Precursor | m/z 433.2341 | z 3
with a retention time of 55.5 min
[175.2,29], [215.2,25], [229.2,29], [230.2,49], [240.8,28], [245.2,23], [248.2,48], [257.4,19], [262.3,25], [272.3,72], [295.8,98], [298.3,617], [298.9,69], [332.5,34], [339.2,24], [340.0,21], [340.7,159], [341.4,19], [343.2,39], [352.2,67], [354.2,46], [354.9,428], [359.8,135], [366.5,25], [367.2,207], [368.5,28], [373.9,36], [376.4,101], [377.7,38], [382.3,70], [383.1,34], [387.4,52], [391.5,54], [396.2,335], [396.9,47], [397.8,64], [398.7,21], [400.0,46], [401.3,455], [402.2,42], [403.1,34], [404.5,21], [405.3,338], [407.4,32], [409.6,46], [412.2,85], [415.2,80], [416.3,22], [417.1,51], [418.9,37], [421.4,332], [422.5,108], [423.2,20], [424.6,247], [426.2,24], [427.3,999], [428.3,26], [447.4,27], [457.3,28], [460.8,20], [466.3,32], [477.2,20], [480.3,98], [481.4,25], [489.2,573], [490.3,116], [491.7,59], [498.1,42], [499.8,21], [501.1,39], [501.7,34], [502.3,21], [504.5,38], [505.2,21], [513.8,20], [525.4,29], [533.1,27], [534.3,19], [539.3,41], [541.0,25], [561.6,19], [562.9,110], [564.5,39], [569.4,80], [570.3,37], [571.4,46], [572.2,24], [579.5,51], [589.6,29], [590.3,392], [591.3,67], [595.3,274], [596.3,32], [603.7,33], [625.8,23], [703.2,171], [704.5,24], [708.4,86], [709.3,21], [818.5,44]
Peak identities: 175.2: y(1), 272.3: y(2), 489.2: y(4), 590.3: y(5), 295.8: y(5)++, 703.2: y(6), 818.5: y(7), 367.2: b(1), 480.3: b(2), 595.3: b(3), 298.3: b(3)++, 708.4: b(4), 354.9: b(4)++, 405.3: b(5)++, 415.2: y(3)-NH3, 396.2: b(5)-H2O++, 339.2: a(1), 427.3: prec-H2O+++, 416.3: y(3)-NH3 M+1, 481.4: b(2) M+1, 490.3: y(4) M+1, 591.3: y(5) M+1, 596.3: b(3) M+1, 709.3: b(4) M+1
Assignment: (tmt)-HLDLTGC(cam)PR
Confidence: secure, 99%
PTMs: a TMT 6/10/11-plex tag on the N-terminus and carbamidomethylation on C7; Chemical formula: C52[13C]4H93N16[15N]O16S; Error: -0.5 ppm; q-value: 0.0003; Protein: D-alanine--D-alanine ligase (PAPYR_10366, A0ABQ8U680); Protein's organism: Paratrimastix pyriformis; Observed mass: 1296.680 Da

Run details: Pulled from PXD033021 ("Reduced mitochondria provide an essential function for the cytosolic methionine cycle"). Sample source (organism): Paratrimastix pyriformis. Sample details: material: cells; tmt channels: differential centrifugation subcellular fractions (LOPIT). Peptides were generated by digestion with trypsin. Acquisition: CID on Orbitrap Fusion. The fragment scans are low resolution (about ±0.5 m/z).